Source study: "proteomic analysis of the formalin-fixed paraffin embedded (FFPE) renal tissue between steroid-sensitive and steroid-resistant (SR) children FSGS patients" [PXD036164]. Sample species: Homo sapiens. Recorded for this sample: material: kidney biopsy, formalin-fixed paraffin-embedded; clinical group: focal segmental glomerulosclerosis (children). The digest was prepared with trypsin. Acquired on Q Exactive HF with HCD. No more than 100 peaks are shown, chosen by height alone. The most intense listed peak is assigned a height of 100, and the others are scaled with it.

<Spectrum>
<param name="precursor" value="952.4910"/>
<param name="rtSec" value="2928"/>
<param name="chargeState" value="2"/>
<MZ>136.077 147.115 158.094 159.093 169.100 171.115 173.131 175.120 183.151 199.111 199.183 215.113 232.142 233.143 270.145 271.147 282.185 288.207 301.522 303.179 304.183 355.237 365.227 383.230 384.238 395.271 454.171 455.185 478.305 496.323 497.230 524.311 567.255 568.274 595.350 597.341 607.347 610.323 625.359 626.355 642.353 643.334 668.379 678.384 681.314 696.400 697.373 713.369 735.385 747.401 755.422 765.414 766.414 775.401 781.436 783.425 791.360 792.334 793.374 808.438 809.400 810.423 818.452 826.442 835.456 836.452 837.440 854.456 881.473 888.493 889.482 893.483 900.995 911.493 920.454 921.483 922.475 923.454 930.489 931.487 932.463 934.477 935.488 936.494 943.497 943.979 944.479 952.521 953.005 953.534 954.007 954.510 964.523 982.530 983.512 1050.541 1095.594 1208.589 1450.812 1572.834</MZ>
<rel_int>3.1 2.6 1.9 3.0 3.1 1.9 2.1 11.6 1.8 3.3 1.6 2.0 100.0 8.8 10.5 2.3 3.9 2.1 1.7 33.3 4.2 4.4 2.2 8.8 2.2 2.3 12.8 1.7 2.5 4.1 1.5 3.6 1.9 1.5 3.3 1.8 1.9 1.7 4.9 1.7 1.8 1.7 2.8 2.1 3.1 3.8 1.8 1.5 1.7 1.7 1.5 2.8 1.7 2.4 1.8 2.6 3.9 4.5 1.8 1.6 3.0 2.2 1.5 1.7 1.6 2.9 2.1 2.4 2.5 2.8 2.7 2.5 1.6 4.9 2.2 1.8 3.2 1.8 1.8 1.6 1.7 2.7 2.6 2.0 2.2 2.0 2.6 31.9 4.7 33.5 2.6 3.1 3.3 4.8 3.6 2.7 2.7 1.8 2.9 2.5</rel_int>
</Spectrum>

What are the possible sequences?
1) TPAILEASAGAIQNLC(+47.98)AGR, good, 90%

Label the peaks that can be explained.
* 158.09 = y1-NH3
* 169.10 = internal PA
* 171.12 = a2
* 175.12 = y1
* 199.11 = b2
* 215.11 = y2-NH3
* 232.14 = y2
* 233.14 = y2 13C
* 270.15 = b3
* 271.15 = b3 13C
* 303.18 = y3
* 304.18 = y3 13C
* 355.24 = a4
* 365.23 = b4-H2O
* 383.23 = b4
* 384.24 = b4 13C
* 395.27 = internal PAIL
* 454.17 = y4
* 478.31 = b5-H2O
* 496.32 = b5
* 524.31 = internal PAILE
* 567.26 = y5
* 595.35 = internal PAILEA
* 607.35 = b6-H2O
* 625.36 = b6
* 678.38 = b7-H2O
* 681.31 = y6
* 696.40 = b7
* 765.41 = b8-H2O
* 766.41 = b8-H2O 13C
* 783.43 = b8
* 792.33 = y7-NH3
* 809.40 = y16-NH3²⁺
* 836.45 = b9-H2O
* 854.46 = b9
* 893.48 = b10-H2O
* 911.49 = b10
* 943.50 = p-H2O²⁺
* 943.98 = p-NH3²⁺
* 944.48 = p-NH3²⁺ 13C
* 964.52 = b11-H2O
* 982.53 = b11
* 1095.59 = b12
* 1208.59 = y12
* 1450.81 = b15